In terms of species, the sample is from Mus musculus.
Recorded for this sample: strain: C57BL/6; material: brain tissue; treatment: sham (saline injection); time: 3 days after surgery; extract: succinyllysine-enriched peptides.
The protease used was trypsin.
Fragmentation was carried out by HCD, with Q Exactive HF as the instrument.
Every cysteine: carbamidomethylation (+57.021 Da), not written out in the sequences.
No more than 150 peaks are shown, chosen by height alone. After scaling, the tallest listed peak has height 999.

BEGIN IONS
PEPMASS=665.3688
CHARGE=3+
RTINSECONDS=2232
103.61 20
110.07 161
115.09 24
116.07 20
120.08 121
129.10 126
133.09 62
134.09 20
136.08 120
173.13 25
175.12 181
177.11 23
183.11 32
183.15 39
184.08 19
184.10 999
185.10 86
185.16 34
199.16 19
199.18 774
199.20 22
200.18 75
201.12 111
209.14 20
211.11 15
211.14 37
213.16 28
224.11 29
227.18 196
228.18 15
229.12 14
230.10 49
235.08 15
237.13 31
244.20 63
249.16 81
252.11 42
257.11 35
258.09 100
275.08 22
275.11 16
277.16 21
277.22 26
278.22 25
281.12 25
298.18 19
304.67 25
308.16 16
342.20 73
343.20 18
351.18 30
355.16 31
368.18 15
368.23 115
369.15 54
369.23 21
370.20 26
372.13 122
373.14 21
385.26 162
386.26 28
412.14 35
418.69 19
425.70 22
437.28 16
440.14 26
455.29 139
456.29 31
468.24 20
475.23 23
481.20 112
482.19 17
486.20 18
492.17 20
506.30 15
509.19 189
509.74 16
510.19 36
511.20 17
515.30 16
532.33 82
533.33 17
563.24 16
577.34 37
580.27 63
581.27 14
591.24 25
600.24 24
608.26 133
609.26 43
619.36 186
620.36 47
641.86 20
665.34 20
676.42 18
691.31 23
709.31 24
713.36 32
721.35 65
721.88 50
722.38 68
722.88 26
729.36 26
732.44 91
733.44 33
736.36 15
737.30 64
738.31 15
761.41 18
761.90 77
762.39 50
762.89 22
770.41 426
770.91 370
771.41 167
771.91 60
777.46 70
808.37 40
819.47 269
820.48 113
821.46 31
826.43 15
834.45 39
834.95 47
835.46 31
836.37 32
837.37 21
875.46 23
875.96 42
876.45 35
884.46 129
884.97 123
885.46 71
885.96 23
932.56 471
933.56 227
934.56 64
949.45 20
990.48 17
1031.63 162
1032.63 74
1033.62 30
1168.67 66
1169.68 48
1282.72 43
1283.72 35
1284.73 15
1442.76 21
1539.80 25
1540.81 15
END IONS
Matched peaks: 175.12 = y1+; 385.26 = y3+; 532.33 = y4+; 619.36 = y5+; 732.44 = y6+; 819.47 = y7+; 932.56 = y8+; 1031.63 = y9+; 1168.67 = y10+; 1282.72 = y11+; 641.86 = y11++; 1442.76 = y12+; 721.88 = y12++; 1539.80 = y13+; 770.41 = y13++; 884.46 = y14++; 227.18 = b2+; 455.29 = b3+; 368.23 = y3-NH3+; 515.30 = y4-NH3+; 713.36 = y12-NH3++; 761.41 = y13-H2O++; 761.90 = y13-NH3++; 875.46 = y14-H2O++; 437.28 = b3-H2O+; 199.18 = a2+; 173.13 = int. LS-CO; 183.11 = int. LS-H2O; 183.15 = int. PI-CO; 185.16 = int. VL-CO; 201.12 = int. LS; 209.14 = int. HV-CO; 211.14 = int. PI; 213.16 = int. VL; 224.11 = int. NH-CO; 230.10 = int. PC-CO; 237.13 = int. HV; 252.11 = int. NH; 258.09 = int. PC; 275.08 = int. CN; 342.20 = int. IK(+100.02); 351.18 = int. NHV; 372.13 = int. PCN; 412.14 = int. CNH; 486.20 = int. K(+100.02)PC; 509.19 = int. PCNH; 600.24 = int. K(+100.02)PCN; 608.26 = int. PCNHV; 721.35 = int. PCNHVL; 110.07 = imm. H; 120.08 = imm. F; 200.18 = a2+ iso1; 228.18 = b2+ iso1; 343.20 = int. IK(+100.02) iso1; 369.23 = y3-NH3+ iso1; 373.14 = int. PCN iso1; 386.26 = y3+ iso1; 456.29 = b3+ iso1; 510.19 = int. PCNH iso1; 511.20 = int. PCNH iso2; 533.33 = y4+ iso1; 609.26 = int. PCNHV iso1; 620.36 = y5+ iso1; 722.38 = y12++ iso1; 722.88 = y12++ iso2; 733.44 = y6+ iso1; 762.39 = y13-NH3++ iso1; 762.89 = y13-NH3++ iso2; 770.91 = y13++ iso1; 771.41 = y13++ iso2; 771.91 = y13++ iso3; 820.48 = y7+ iso1; 875.96 = y14-H2O++ iso1; 884.97 = y14++ iso1; 885.46 = y14++ iso2; 885.96 = y14++ iso3; 933.56 = y8+ iso1; 934.56 = y8+ iso2; 1032.63 = y9+ iso1; 1169.68 = y10+ iso1; 1283.72 = y11+ iso1; 1284.73 = y11+ iso2; 1540.81 = y13+ iso1
Peptide: IIK(+100.02)PCNHVLSLSFPIR (prob. 0.99)
Molecular formula: C91H148N24O24S | Calculated mass: 1993.0819 Da | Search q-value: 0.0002 | Protein's organism: Mus musculus | Observed mass: 1993.085 Da | Residues whose order the peaks leave open: P14-I15